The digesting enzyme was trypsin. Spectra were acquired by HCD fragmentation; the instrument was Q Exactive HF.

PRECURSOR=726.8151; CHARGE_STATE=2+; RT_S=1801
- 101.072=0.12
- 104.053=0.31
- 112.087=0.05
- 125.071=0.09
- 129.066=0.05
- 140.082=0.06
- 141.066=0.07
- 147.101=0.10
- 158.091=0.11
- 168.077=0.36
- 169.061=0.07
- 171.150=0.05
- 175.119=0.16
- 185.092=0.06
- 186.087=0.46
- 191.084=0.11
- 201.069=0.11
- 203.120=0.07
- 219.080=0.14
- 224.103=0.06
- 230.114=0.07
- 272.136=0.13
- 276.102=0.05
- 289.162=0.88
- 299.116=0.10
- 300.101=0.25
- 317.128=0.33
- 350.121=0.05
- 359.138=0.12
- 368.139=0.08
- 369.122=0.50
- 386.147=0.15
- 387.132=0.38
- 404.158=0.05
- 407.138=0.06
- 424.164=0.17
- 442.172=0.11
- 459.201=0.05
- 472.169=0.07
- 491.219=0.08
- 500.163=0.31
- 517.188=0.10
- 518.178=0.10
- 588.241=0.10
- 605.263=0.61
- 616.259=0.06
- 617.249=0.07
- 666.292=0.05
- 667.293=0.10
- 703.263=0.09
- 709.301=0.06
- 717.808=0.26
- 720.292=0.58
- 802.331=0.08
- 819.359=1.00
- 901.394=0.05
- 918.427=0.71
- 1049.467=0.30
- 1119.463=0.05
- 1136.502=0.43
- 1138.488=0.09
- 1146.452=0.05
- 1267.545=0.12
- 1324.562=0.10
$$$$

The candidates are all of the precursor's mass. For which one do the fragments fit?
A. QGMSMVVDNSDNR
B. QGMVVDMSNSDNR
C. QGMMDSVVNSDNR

A

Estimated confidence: 0.99
Peak annotations:
m/z 819.359: y7
m/z 289.162: y2
m/z 918.427: y8
m/z 605.263: y5
m/z 720.292: y6
m/z 186.087: b2
m/z 1136.502: y10
m/z 387.132: b4-NH3
m/z 168.077: b2-H2O
m/z 317.128: b3
m/z 104.053: immonium M
m/z 1049.467: y9
m/z 717.808: precursor-H2O++
m/z 300.101: b3-NH3
m/z 175.119: y1
m/z 386.147: b4-H2O
m/z 219.080: int MS
m/z 272.136: y2-NH3
m/z 101.072: a1
m/z 1267.545: y11
m/z 201.069: int MS-H2O
m/z 191.084: int MS-CO
m/z 158.091: a2
m/z 517.188: b5-H2O
m/z 518.178: b5-NH3
m/z 588.241: y5-NH3
m/z 1324.562: y12
m/z 299.116: b3-H2O
m/z 703.263: y6-NH3
m/z 802.331: y7-NH3
m/z 491.219: y4
m/z 169.061: b2-NH3
m/z 407.138: int GMSM
m/z 616.259: b6-H2O
m/z 404.158: b4
m/z 276.102: int GMS
m/z 1146.452: b11-H2O
m/z 350.121: int MSM
m/z 901.394: y8-NH3
m/z 1119.463: y10-NH3
m/z 112.087: immonium R-NH3